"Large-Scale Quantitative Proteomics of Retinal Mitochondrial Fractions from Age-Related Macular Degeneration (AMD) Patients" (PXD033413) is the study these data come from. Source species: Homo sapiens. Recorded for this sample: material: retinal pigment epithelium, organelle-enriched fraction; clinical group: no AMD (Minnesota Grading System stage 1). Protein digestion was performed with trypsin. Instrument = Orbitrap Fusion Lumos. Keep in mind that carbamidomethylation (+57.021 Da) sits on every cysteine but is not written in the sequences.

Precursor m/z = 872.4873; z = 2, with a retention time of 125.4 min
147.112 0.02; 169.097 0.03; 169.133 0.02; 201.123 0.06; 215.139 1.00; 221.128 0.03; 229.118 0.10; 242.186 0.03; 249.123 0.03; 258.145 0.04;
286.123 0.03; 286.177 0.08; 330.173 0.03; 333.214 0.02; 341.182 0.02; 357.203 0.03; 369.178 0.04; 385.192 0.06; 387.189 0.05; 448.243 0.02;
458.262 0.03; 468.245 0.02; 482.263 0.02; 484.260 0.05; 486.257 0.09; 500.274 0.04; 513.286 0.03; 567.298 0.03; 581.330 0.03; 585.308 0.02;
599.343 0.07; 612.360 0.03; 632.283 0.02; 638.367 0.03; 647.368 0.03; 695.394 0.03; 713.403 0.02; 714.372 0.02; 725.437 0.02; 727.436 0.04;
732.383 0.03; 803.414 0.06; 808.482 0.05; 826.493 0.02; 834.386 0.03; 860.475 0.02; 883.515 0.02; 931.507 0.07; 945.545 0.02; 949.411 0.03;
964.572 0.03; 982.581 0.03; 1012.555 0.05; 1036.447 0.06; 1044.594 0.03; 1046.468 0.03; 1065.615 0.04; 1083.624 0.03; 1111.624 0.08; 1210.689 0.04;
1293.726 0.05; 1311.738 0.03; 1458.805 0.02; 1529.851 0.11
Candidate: VETGVLKPGMVVTFAPV 0.99
Mods: none
Formula: C81H134N18O22S
Precursor mass error: -2.3 ppm
Observed mass: 1742.960 Da
Order taken from the database: V1-E2, T3-G4, P8-M10, P16-V17
Ions assigned: 215.14 -> y2, 1529.85 -> b15, 229.12 -> b2, 486.26 -> b5, 1111.62 -> b11, 286.18 -> y3, 599.34 -> b6, 385.19 -> internal-PGMV, 201.12 -> a2, 387.19 -> b4, 484.26 -> internal-PGMVV, 1012.56 -> b10, 1293.73 -> b13-H2O, 369.18 -> b4-H2O, 258.15 -> internal-TGV, 1210.69 -> b12, 727.44 -> b7, 249.12 -> internal-TF, 221.13 -> internal-TF-CO, 581.33 -> b6-H2O, 458.26 -> a5, 647.37 -> b13-H2O²⁺, 1311.74 -> b13, 286.12 -> internal-PGM, 1083.62 -> a11, 169.10 -> internal-AP, 242.19 -> internal-LK, 1458.81 -> b14, 468.25 -> b5-H2O, 585.31 -> internal-PGMVVT